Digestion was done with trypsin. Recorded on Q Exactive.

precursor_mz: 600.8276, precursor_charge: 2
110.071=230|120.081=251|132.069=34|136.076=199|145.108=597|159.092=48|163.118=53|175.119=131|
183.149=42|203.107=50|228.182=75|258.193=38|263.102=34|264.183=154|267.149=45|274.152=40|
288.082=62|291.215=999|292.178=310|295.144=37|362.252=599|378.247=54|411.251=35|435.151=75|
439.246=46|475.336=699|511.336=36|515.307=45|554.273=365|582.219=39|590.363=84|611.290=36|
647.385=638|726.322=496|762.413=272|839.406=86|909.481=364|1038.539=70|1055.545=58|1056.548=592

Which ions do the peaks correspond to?
y1 = 291.215, y2 = 362.252, y3 = 475.336, y4 = 590.363, y5 = 647.385, y6 = 762.413, y7 = 909.481, b1 = 292.178, b2 = 439.246, b3 = 554.273, b4 = 611.290, b5 = 726.322, b6 = 839.406, a1 = 264.183, a2 = 411.251, internal FD = 263.102, internal DGD = 288.082, internal FDGD = 435.151, imm(F) = 120.081, intact tag = 145.108

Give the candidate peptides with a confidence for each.
(itraq4)-FFDGDLAK(itraq4) [secure, 99%]